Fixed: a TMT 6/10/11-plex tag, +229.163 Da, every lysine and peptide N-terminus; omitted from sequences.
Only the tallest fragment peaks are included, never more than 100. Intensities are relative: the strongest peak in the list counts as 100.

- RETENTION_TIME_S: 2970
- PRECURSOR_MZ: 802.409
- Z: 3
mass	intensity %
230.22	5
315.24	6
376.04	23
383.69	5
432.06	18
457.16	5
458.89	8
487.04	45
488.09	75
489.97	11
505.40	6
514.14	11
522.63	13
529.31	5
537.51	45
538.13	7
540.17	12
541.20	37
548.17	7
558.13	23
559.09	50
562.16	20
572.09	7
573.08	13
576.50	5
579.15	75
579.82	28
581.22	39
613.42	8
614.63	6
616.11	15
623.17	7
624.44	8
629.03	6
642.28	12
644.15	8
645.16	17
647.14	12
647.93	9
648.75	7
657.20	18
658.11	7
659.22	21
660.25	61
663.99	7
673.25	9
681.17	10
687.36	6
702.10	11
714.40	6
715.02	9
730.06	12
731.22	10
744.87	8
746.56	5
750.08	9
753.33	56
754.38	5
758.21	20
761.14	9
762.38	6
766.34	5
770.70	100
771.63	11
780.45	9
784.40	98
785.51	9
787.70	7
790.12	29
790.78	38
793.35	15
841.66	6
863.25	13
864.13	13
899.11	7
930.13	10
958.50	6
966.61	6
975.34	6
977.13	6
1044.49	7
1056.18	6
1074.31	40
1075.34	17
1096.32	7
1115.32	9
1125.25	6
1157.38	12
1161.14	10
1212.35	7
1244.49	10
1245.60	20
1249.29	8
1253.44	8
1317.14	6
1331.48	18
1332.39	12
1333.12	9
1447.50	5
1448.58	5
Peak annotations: 376.04 y1 +K, 489.97 y2 +N, 766.34 y4 +M(ox)E, 383.69 y4++, 863.25 y5 +P, 432.06 y5++, 977.13 y6 +N, 1074.31 y7 +P, 537.51 y7++, 581.22 y8++ +S, 624.44 y9++ +S, 681.17 y10++ +L, 616.11 b4, 730.06 b5 +N, 930.13 b7 +SL, 1044.49 b8 +N, 1157.38 b9 +L, 579.15 b9++, 1244.49 b10 +S, 1331.48 b11 +S, 715.02 b12++ +P, 958.50 b16++, 657.20 b11-H2O++, 487.04 a3, 702.10 a5, 1075.34 y7 13C, 1332.39 b11 13C
Sequence: NGNTNSLNLSSPNPM(ox)ENK
Confidence: almost certain
Lower-ranked matches: n/a
PTMs: oxidation on M15; Backbone bonds with an ion: 12 of 17; Protein match: Trinucleotide repeat-containing gene 6B protein (TNRC6B, Q9UPQ9); Location: 375-392; Protein's organism: Homo sapiens; Measured neutral mass: 2404.205 Da

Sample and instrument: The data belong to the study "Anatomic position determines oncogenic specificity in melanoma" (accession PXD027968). In terms of species, the sample is from Homo sapiens. Recorded for this sample: strain: WM3918; material: melanoma cells; genotype: CRKL overexpression; extract: anti-V5 immunoprecipitation; multiplexed groups: V5-tagged CRKL bait (6 replicates) and untagged CRKL control (5 replicates). Peptides were generated by digestion with trypsin. Setup: Orbitrap Fusion Lumos, CID. MS2 resolution: low (0.5 m/z tolerance).